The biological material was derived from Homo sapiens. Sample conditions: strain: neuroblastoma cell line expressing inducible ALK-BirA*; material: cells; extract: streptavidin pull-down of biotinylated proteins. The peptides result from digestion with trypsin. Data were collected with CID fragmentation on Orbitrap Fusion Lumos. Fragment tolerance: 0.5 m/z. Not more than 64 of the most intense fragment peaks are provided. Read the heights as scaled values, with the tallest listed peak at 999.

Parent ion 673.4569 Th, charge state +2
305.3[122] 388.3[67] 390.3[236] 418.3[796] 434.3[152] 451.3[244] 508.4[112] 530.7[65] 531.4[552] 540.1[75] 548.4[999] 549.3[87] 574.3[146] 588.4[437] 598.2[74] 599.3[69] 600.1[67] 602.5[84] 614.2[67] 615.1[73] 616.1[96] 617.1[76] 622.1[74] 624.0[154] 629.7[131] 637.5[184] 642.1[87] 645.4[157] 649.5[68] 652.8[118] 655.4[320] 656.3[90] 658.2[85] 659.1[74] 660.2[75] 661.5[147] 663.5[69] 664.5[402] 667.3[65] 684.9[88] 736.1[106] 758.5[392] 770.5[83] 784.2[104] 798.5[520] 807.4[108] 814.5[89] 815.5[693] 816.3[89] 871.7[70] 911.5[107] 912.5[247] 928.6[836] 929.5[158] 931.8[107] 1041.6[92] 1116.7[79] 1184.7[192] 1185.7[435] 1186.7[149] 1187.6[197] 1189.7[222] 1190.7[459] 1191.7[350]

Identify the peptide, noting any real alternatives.
1. (tmtpro)-ILGPLPK(tmtpro) (prob. 99%)

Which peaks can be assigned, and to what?
451.3 y1, 548.4 y2, 661.5 y3, 758.5 y4, 815.5 y5, 928.6 y6, 418.3 b1, 531.4 b2, 588.4 b3, 798.5 b5, 434.3 y1-NH3, 911.5 y6-NH3, 667.3 b4-H2O, 390.3 a1, 770.5 a5, 664.5 parent-H2O++, 549.3 y2 isotope, 816.3 y5 isotope, 929.5 y6 isotope

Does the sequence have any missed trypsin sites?
There are none.

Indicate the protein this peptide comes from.
Dual specificity protein kinase CLK1 (CLK1, P49759), residues 394 to 400.

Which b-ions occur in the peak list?
b1, b2, b3 and b5.